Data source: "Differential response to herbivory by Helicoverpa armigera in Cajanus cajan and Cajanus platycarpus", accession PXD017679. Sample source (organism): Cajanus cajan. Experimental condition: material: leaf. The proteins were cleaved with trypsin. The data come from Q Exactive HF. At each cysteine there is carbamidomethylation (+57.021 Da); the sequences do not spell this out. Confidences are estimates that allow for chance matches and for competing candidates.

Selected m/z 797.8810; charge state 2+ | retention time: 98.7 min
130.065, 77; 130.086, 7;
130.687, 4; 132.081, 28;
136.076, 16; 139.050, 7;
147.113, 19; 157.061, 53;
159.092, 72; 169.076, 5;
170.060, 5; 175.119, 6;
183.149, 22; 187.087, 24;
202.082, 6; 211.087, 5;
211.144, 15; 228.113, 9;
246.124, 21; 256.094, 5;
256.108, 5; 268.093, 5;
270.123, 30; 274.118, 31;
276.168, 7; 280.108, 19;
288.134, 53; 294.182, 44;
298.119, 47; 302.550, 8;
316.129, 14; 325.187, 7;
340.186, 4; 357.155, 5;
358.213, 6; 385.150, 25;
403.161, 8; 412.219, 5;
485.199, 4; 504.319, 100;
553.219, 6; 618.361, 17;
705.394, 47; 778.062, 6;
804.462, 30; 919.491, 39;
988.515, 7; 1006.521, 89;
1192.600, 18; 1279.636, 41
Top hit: EWSWSDVSNPIFK [confident, 99%]
PTMs: none; Formula: C75H103N17O22; Theoretical neutral mass: 1593.7464 Da; Error: +0.7 ppm; Bonds covered: 10 of 12; Source protein: acylaminoacyl-peptidase (KK1_040596, A0A151R6E1); Species: Cajanus cajan
Ions assigned:
130.086 y1-NH3
147.113 y1
159.092 immonium W
183.149 internal-PI-CO
202.082 internal-SN
211.144 internal-PI
246.124 internal-WS-CO
256.108 internal-WS-H2O
274.118 internal-WS
276.168 y2-H2O
288.134 a2
294.182 y2
298.119 b2-H2O
316.129 b2
325.187 internal-NPI
358.213 internal-PIF
385.150 b3-H2O
403.161 b3
412.219 internal-SNPI
504.319 y4
618.361 y5
705.394 y6
804.462 y7
919.491 y8
988.515 y9-H2O
1006.521 y9
1192.600 y10
1279.636 y11